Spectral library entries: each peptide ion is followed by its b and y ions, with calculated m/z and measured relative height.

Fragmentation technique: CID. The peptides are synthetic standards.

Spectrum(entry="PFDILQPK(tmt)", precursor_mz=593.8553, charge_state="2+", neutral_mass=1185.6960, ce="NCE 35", mz_values=[245.128, 360.155, 376.276, 471.795, 473.239, 586.324, 601.387, 714.471, 811.435, 827.555, 942.582], intensity_values=[10, 170, 70, 20, 999, 20, 140, 569, 110, 30, 30], assignment=["b(2)", "b(3)", "y(1)", "y(6)²⁺", "b(4)", "b(5)", "y(3)", "y(4)", "b(7)", "y(5)", "y(6)"])

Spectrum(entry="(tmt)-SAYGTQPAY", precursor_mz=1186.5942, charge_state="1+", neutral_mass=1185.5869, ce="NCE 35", mz_values=[388.239, 551.303, 608.324, 709.372, 799.362, 837.430, 870.399, 934.483, 1005.520], intensity_values=[50, 120, 90, 180, 20, 999, 20, 40, 350], assignment=["b(2)", "b(3)", "b(4)", "b(5)", "y(7)", "b(6)", "y(8)", "b(7)", "b(8)"])

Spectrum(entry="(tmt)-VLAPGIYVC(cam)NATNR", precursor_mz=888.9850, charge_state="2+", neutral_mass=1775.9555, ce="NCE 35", mz_values=[329.239, 442.323, 461.247, 513.360, 575.290, 610.413, 632.809, 667.434, 668.327, 735.320, 780.518, 834.389, 943.581, 997.452, 1042.650, 1110.536, 1167.557, 1202.681, 1264.610, 1316.723, 1335.647, 1387.760, 1448.731, 1602.851], intensity_values=[240, 380, 10, 480, 20, 10, 30, 50, 10, 50, 90, 60, 50, 130, 50, 30, 50, 20, 999, 20, 250, 20, 260, 20], assignment=["b(1)", "b(2)", "y(4)", "b(3)", "y(5)", "b(4)", "y(11)²⁺", "b(5)", "y(12)²⁺", "y(6)", "b(6)", "y(7)", "b(7)", "y(8)", "b(8)", "y(9)", "y(10)", "b(9)", "y(11)", "b(10)", "y(12)", "b(11)", "y(13)", "b(13)"])